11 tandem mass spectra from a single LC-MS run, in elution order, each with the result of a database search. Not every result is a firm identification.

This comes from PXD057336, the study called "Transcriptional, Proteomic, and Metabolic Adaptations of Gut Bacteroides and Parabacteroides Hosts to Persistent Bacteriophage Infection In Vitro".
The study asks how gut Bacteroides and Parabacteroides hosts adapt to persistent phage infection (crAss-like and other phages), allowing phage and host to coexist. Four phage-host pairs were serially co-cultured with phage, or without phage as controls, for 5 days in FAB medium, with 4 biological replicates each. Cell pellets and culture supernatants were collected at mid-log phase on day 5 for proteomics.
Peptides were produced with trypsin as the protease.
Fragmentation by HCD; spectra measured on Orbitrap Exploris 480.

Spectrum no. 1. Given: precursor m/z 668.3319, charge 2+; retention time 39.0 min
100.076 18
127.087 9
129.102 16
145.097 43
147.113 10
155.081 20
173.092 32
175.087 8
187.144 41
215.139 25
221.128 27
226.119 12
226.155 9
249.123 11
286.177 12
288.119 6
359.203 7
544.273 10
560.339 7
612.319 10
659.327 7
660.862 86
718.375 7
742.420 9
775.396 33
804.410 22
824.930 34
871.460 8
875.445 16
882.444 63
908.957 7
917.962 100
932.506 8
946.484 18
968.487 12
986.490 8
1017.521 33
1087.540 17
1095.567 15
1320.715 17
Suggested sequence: TFTDEGVERGPK (good)
Annotation: 129.102 y1-H2O+ | 147.113 y1+ | 221.128 a2+ | 226.155 y2-H2O+ | 249.123 b2+ | 544.273 y10++ | 659.327 precursor-H2O++ | 742.420 y7+ | 871.460 y8+ | 968.487 y9-H2O+ | 986.490 y9+ | 1087.540 y10+

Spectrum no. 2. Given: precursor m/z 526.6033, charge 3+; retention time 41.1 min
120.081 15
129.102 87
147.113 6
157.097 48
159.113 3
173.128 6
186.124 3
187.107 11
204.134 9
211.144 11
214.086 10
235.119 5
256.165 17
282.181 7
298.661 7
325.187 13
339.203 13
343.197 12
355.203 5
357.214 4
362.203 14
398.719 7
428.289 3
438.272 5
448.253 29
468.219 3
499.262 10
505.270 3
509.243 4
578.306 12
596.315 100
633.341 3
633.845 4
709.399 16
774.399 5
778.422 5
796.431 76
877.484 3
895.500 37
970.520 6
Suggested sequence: FM(ox)QGKPVAEQEIGK (good)
Annotation: 120.081 imm F | 129.102 y1-H2O+ | 147.113 y1+ | 159.113 y3++ | 186.124 y2-H2O+ | 187.107 y2-NH3+ | 204.134 y2+ | 505.270 precursor-CH4SO+++ | 633.341 y12-H2O++ | 633.845 y12-H2O++ iso1 | 774.399 y7+ | 970.520 y9+
Apparently also in the isolation window: GVVSLPHGTGK, 2+, precursor 526.30. Ions: 157.097 b2+ | 256.165 b3+ | 343.197 b4+ | 362.203 y4+ | 499.262 y5+ | 596.315 y6+ | 709.399 y7+ | 796.431 y8+ | 895.500 y9+

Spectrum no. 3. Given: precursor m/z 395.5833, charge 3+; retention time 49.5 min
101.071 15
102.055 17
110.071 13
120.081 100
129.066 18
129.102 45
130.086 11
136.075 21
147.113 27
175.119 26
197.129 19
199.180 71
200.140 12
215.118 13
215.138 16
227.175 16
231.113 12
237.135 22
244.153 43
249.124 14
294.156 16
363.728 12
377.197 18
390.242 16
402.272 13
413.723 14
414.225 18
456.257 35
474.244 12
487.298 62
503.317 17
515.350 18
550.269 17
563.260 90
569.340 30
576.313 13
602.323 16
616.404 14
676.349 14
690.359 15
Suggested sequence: RDLALLIDKK (firm)
Annotation: 129.102 y1-H2O+ | 130.086 y1-NH3+ | 147.113 y1+ | 456.257 b4+ | 503.317 y4+ | 569.340 b5+ | 616.404 y5+

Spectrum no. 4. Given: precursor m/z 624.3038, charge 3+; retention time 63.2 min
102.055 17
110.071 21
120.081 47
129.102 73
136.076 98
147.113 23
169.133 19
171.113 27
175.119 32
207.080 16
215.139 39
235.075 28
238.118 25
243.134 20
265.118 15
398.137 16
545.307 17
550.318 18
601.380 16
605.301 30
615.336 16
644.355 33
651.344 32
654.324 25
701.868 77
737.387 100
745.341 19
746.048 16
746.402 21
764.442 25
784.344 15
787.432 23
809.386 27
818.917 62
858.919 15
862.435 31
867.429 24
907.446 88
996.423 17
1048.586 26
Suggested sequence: M(ox)SYATSDENIVEAIRR (good)
Annotation: 102.055 imm E | 136.076 imm Y | 175.119 y1+ | 207.080 a2+ | 235.075 b2+ | 398.137 b3+ | 550.318 y9++ | 651.344 y11++ | 701.868 y12++ | 737.387 y13++ | 818.917 y14++ | 862.435 y15++

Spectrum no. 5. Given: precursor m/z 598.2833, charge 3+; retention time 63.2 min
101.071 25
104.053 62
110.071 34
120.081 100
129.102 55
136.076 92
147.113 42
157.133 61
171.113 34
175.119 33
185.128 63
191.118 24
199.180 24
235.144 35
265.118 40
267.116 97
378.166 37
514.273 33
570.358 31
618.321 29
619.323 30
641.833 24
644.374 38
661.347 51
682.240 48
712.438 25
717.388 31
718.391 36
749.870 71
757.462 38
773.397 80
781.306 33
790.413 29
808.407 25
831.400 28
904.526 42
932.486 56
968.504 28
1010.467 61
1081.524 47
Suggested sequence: MYSELATSHPIDLC(cam)R (good)
Annotation: 104.053 imm M | 110.071 imm H | 136.076 imm Y | 175.119 y1+ | 267.116 a2+ | 641.833 y11++ | 749.870 y13++ | 773.397 y6+ | 831.400 y14++

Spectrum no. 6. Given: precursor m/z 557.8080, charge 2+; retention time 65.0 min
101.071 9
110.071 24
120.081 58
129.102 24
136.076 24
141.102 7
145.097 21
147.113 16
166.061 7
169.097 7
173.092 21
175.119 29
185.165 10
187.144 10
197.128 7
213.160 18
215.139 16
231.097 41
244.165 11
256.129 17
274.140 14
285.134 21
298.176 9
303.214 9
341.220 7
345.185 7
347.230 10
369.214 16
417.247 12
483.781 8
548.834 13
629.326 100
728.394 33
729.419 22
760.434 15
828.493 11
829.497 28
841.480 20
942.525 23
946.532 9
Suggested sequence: TATLVPDLER (firm)
Annotation: 145.097 a2+ | 173.092 b2+ | 175.119 y1+ | 185.165 internal LV-CO | 187.144 internal TL-CO | 197.128 internal VP | 213.160 internal LV | 215.139 internal TL | 256.129 b3-H2O+ | 274.140 b3+ | 369.214 b4-H2O+ | 417.247 y3+ | 629.326 y5+ | 728.394 y6+ | 841.480 y7+ | 942.525 y8+

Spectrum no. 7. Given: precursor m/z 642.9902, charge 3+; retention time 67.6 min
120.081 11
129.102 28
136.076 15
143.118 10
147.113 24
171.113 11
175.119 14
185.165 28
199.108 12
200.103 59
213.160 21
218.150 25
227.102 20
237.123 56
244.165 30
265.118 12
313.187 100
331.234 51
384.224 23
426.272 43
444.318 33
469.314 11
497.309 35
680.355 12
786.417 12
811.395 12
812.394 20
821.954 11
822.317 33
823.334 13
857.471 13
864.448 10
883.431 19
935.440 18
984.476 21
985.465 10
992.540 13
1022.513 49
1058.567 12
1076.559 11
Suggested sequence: YRDSQDGISNTFSIVPK (tentative)
Annotation: 120.081 imm F | 129.102 y1-H2O+ | 136.076 imm Y | 147.113 y1+ | 244.165 y2+ | 935.440 b8+ | 992.540 y9+

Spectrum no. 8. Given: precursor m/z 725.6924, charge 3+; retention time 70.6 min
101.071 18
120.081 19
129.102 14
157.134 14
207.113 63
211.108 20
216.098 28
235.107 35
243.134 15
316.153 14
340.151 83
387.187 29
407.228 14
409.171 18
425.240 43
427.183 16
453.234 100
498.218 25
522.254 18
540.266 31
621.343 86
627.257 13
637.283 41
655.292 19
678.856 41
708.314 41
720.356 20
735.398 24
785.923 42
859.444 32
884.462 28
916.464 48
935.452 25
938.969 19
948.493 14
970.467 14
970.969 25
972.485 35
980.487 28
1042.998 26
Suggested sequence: TNQNM(ox)TIDLRPIC(cam)EIGQR (good)
Annotation: 101.071 imm Q | 216.098 b2+ | 621.343 y10++ | 678.856 y11++ | 735.398 y12++ | 785.923 y13++ | 859.444 y14++ | 884.462 y15-CH4SO++ | 916.464 y15++ | 948.493 y16-CH4SO++ | 972.485 y8+ | 980.487 y16++

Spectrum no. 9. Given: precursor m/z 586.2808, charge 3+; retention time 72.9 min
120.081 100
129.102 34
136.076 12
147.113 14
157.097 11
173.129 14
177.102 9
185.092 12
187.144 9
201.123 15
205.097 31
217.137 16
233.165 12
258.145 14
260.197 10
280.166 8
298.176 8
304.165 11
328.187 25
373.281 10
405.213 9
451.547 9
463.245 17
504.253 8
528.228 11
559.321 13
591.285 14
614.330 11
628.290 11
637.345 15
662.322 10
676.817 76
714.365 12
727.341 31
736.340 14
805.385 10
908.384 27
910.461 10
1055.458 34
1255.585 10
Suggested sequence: FGVTPSIFGDASDC(cam)RK (firm)
Annotation: 120.081 imm F | 129.102 y1-H2O+ | 147.113 y1+ | 157.097 internal GV | 173.129 internal VT-CO | 177.102 a2+ | 185.092 internal PS | 201.123 internal VT | 205.097 b2+ | 258.145 internal GVT | 280.166 internal VTP-H2O | 298.176 internal VTP | 304.165 b3+ | 405.213 b4+ | 463.245 y3+ | 528.228 y9++ | 628.290 y11++ | 676.817 y12++ | 727.341 y13++ | 736.340 y6+ | 805.385 y15++ | 908.384 y8+ | 1055.458 y9+ | 1255.585 y11+

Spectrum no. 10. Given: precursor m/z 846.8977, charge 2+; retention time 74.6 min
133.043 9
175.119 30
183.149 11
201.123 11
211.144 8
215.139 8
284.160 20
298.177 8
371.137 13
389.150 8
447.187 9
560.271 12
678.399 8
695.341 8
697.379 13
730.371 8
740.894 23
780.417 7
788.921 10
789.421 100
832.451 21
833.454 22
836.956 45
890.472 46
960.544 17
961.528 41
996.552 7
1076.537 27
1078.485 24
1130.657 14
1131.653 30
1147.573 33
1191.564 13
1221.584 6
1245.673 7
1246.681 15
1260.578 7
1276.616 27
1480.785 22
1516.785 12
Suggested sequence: EVC(cam)LLNQENIMDSK (tentative)
Annotation: 133.043 imm C(cam) | 201.123 a2+ | 371.137 b3-H2O+ | 389.150 b3+ | 1078.485 y9+ | 1191.564 y10+
Apparently also in the isolation window: LPSFDGLKSENIITR, 2+, precursor 845.46. Ions: 175.119 y1+ | 211.144 b2+ | 298.177 b3+ | 560.271 b5+ | 832.451 y7+ | 960.544 y8+ | 1130.657 y10+ | 1245.673 y11+

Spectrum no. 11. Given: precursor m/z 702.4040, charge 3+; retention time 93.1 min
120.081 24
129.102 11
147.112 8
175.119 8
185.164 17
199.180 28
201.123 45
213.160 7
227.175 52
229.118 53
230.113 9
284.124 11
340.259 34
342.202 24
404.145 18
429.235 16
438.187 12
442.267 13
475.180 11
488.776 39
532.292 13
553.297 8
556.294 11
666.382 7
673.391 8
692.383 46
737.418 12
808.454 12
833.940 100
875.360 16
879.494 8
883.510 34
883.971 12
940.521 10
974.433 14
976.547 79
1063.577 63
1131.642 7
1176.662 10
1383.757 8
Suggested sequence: LLLVPADPQDSKNAILEIR (good)
Annotation: 175.119 y1+ | 199.180 a2+ | 227.175 b2+ | 284.124 internal PAD | 340.259 b3+ | 692.383 y12++ | 833.940 y15++ | 1383.757 y12+
Apparently also in the isolation window: DLISPAAALSVGYK, 2+, precursor 702.89. Ions: 147.112 y1+ | 229.118 b2+ | 342.202 b3+ | 429.235 b4+ | 553.297 y5+ | 666.382 y6+ | 737.418 y7+ | 808.454 y8+ | 879.494 y9+ | 976.547 y10+ | 1063.577 y11+ | 1176.662 y12+